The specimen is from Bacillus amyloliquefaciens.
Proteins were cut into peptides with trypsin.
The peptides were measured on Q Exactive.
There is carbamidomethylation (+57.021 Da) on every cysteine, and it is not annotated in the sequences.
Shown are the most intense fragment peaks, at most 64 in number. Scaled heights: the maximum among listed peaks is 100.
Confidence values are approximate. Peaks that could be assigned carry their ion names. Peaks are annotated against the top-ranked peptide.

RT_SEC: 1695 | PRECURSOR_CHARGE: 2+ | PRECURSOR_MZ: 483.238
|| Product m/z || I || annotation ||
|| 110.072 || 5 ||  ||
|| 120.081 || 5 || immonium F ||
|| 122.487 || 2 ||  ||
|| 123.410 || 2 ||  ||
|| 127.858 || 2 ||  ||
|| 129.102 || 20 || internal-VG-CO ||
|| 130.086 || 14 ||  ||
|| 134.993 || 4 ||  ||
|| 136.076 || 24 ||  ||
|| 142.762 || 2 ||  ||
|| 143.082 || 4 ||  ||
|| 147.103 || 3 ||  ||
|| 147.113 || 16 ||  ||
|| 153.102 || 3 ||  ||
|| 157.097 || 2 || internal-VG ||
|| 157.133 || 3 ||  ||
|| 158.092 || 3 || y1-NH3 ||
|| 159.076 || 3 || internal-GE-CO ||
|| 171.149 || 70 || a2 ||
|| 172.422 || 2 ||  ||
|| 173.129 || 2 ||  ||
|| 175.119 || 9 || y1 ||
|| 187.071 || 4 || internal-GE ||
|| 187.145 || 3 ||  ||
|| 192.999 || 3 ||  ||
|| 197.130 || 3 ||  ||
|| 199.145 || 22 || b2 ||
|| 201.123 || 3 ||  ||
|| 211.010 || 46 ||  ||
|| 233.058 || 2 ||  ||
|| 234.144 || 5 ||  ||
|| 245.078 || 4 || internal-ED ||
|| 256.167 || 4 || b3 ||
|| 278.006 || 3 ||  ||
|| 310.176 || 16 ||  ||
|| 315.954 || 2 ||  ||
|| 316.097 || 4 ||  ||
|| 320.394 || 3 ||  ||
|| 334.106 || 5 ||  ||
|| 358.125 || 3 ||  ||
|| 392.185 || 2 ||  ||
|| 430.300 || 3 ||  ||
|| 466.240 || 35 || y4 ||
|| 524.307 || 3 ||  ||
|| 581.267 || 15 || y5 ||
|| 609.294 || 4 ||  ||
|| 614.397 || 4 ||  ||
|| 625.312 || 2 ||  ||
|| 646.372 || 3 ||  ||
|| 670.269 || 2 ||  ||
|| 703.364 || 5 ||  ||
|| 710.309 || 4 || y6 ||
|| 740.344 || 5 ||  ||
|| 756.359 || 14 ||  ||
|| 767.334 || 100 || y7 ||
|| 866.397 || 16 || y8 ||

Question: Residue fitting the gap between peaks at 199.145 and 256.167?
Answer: Gap of 57.022 observed, consistent with residue mass 57.021 for glycine (G).

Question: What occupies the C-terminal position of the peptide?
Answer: Arginine (R).

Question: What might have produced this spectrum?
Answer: VVGEDGFSR (prob. 99%)

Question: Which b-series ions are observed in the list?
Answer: b2 and b3.